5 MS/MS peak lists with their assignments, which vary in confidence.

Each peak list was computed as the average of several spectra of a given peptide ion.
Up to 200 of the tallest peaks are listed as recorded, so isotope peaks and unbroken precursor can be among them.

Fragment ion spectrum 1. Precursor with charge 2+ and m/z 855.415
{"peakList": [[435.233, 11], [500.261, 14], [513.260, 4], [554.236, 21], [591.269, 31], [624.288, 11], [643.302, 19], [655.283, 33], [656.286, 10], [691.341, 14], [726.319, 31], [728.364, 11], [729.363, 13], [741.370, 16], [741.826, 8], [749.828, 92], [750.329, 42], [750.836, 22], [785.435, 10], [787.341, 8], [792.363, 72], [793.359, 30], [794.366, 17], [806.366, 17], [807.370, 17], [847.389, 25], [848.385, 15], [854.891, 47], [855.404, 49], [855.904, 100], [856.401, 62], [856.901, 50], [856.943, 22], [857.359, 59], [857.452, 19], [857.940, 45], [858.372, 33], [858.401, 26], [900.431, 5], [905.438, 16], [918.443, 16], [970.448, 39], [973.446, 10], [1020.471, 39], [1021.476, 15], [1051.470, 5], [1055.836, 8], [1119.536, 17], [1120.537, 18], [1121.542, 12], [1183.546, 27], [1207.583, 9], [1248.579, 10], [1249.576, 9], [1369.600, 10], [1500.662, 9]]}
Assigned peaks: 591.269 = b5 | 728.364 = y7-CH4SO | 792.363 = y7 | 793.359 = y7 M+1 | 794.366 = y7 M+2 | 855.404 = precursor(2+) | 855.904 = precursor(2+) M+1 | 856.401 = precursor(2+) M+2 | 856.901 = precursor(2+) M+3 | 900.431 = b8-H2O | 905.438 = y8 | 918.443 = b8 | 1020.471 = y9 | 1021.476 = y9 M+1 | 1119.536 = y10 | 1120.537 = y10 M+1 | 1121.542 = y10 M+2 | 1248.579 = y11 | 1249.576 = y11 M+1
Peptide: FSNLEVDLPAMM(+15.99)AQK [uncertain]; or FSNLEVDLPAM(+15.99)MAQK [outside chance]
The site of the modification is ambiguous.

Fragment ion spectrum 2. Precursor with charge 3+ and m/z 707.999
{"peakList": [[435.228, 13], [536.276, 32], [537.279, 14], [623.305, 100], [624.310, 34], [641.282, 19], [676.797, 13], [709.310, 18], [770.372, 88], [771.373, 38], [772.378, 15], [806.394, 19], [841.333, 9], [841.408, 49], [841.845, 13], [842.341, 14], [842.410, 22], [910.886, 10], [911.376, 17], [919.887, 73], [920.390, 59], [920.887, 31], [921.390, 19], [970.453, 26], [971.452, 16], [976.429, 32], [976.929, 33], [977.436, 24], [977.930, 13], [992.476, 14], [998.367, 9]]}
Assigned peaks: 435.228 = y3 | 536.276 = y4 | 537.279 = y4 M+1 | 623.305 = y5 | 624.310 = y5 M+1 | 641.282 = b11(2+) | 676.797 = b12(2+) | 770.372 = y6 | 771.373 = y6 M+1 | 772.378 = y6 M+2 | 841.408 = y7 | 841.845 = y13(2+) | 842.341 = y13(2+) M+1 | 842.410 = y7 M+1 | 910.886 = y15-H2O(2+) | 911.376 = y15-NH3(2+) | 919.887 = y15(2+) | 920.390 = y15(2+) M+1 | 920.887 = y15(2+) M+2 | 921.390 = y15(2+) M+3 | 970.453 = y8 | 971.452 = y8 M+1 | 976.429 = y16(2+) | 976.929 = y16(2+) M+1 | 977.436 = y16(2+) M+2 | 977.930 = y16(2+) M+3 | 992.476 = b9
Peptide: GLIGVNHDWC(+57.02)EAFSTYPR [secure]

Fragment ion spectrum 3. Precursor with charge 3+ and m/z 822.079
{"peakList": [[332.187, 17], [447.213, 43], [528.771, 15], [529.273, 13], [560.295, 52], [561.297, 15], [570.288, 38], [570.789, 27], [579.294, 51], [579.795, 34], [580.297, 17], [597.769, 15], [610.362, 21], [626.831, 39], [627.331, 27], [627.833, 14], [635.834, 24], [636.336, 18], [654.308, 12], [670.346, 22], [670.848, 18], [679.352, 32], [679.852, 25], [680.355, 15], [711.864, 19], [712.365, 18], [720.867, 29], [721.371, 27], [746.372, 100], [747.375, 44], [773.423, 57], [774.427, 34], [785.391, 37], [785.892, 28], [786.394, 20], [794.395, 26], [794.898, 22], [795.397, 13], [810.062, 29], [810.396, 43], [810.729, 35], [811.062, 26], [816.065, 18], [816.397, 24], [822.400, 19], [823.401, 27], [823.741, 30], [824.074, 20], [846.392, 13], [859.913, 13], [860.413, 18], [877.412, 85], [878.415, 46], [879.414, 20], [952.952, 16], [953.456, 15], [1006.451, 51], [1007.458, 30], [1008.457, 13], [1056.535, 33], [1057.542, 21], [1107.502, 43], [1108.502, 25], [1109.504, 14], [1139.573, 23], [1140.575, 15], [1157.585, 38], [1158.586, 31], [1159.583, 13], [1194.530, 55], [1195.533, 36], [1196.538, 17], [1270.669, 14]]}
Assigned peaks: 332.187 = y3 | 447.213 = y4 | 528.771 = b9(2+) | 529.273 = b9(2+) M+1 | 560.295 = y5 | 561.297 = y5 M+1 | 570.288 = b10-H2O(2+) | 570.789 = b10-H2O(2+) M+1 | 579.294 = b10(2+) | 579.795 = b10(2+) M+1 | 580.297 = b10(2+) M+2 | 597.769 = y10(2+) | 610.362 = b5 | 626.831 = b11-H2O(2+) | 627.331 = b11-H2O(2+) M+1 | 627.833 = b11-H2O(2+) M+2 | 635.834 = b11(2+) | 636.336 = b11(2+) M+1 | 654.308 = y11(2+) | 670.346 = b12-H2O(2+) | 670.848 = b12-H2O(2+) M+1 | 679.352 = b12(2+) | 679.852 = b12(2+) M+1 | 680.355 = b12(2+) M+2 | 720.867 = b13-H2O(2+) | 721.371 = b13-H2O(2+) M+1 | 746.372 = y6 | 747.375 = y6 M+1 | 773.423 = b6 | 774.427 = b6 M+1 | 785.391 = b14-H2O(2+) | 785.892 = b14-H2O(2+) M+1 | 786.394 = b14-H2O(2+) M+2 | 794.395 = b14(2+) | 794.898 = b14(2+) M+1 | 795.397 = b14(2+) M+2 | 816.065 = precursor-H2O(3+) | 816.397 = precursor-H2O(3+) M+1 | 846.392 = y15(2+) | 859.913 = b15(2+) | 860.413 = b15(2+) M+1 | 877.412 = y7 | 878.415 = y7 M+1 | 879.414 = y7 M+2 | 952.952 = b16(2+) | 953.456 = b16(2+) M+1 | 1006.451 = y8 | 1007.458 = y8 M+1 | 1008.457 = y8 M+2 | 1056.535 = b9 | 1057.542 = b9 M+1 | 1107.502 = y9 | 1108.502 = y9 M+1 | 1109.504 = y9 M+2 | 1139.573 = b10-H2O | 1140.575 = b10-H2O M+1 | 1157.585 = b10 | 1158.586 = b10 M+1 | 1159.583 = b10 M+2 | 1194.530 = y10 | 1195.533 = y10 M+1 | 1196.538 = y10 M+2 | 1270.669 = b11
Peptide: FLLHVYPGETLSTEMWLDGQK [secure]

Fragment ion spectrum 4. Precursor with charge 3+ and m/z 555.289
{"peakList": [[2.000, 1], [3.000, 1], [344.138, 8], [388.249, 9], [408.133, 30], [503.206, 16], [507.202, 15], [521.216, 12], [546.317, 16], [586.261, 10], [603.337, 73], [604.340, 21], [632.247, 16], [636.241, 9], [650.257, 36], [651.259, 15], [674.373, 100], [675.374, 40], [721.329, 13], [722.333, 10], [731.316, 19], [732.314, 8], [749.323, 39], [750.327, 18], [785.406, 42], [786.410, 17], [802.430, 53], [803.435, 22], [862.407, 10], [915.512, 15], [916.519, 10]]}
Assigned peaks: 344.138 = int DEV | 388.249 = y3 | 408.133 = int YDE | 503.206 = b4-H2O | 507.202 = int YDEV | 521.216 = b4 | 546.317 = y5 | 603.337 = y6 | 604.340 = y6 M+1 | 632.247 = b5-H2O | 650.257 = b5 | 651.259 = b5 M+1 | 674.373 = y7 | 675.374 = y7 M+1 | 721.329 = a6 | 722.333 = a6 M+1 | 731.316 = b6-H2O | 732.314 = b6-H2O M+1 | 749.323 = b6 | 750.327 = b6 M+1 | 785.406 = y8-NH3 | 786.410 = y8-NH3 M+1 | 802.430 = y8 | 803.435 = y8 M+1 | 862.407 = b7 | 915.512 = y9 | 916.519 = y9 M+1
Peptide: EIYDEVLQAGSALQK [secure]

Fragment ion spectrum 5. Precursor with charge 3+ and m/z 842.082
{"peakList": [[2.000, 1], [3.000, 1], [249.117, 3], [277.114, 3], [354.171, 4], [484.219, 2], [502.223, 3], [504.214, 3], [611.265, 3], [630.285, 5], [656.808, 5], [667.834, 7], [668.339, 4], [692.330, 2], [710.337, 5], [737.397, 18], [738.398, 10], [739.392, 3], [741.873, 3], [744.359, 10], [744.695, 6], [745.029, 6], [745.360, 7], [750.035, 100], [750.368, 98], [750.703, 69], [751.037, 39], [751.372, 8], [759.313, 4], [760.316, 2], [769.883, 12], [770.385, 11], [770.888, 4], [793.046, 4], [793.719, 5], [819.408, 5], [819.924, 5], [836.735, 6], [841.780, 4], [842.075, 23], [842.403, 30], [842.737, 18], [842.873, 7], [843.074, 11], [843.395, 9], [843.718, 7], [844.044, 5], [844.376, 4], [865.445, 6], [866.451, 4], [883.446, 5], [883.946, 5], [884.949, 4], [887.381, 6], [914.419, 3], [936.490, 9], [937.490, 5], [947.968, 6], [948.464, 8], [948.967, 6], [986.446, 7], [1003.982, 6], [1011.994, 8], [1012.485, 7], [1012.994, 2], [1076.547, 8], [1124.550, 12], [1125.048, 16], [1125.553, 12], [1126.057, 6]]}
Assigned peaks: 249.117 = a2 | 277.114 = b2 | 354.171 = int PQQ | 502.223 = b4 | 611.265 = int PQQEQ | 630.285 = b5 | 667.834 = y13(2+) | 668.339 = y13(2+) M+1 | 710.337 = int PQQEQV | 737.397 = y7 | 738.398 = y7 M+1 | 739.392 = y7 M+2 | 750.035 = y21(3+) | 750.368 = y21(3+) M+1 | 750.703 = y21(3+) M+2 | 751.037 = y21(3+) M+3 | 759.313 = b6 | 760.316 = b6 M+1 | 769.883 = y15(2+) | 770.385 = y15(2+) M+1 | 770.888 = y15(2+) M+2 | 793.046 = y22(3+) | 842.075 = precursor(3+) | 842.403 = precursor(3+) M+1 | 842.737 = precursor(3+) M+2 | 843.074 = precursor(3+) M+3 | 865.445 = y8 | 866.451 = y8 M+1 | 883.446 = y17(2+) | 883.946 = y17(2+) M+1 | 887.381 = b7 | 936.490 = y9 | 937.490 = y9 M+1 | 947.968 = y18(2+) | 948.464 = y18(2+) M+1 | 948.967 = y18(2+) M+2 | 986.446 = b8 | 1011.994 = y19(2+) | 1012.485 = y19(2+) M+1 | 1012.994 = y19(2+) M+2 | 1124.550 = y21(2+) | 1125.048 = y21(2+) M+1 | 1125.553 = y21(2+) M+2 | 1126.057 = y21(2+) M+3
Peptide: FEPQQEQVGFGNQVAQPAHVASR [probable]

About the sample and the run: Biological source: Zea mays. The experiment used CID for fragmentation.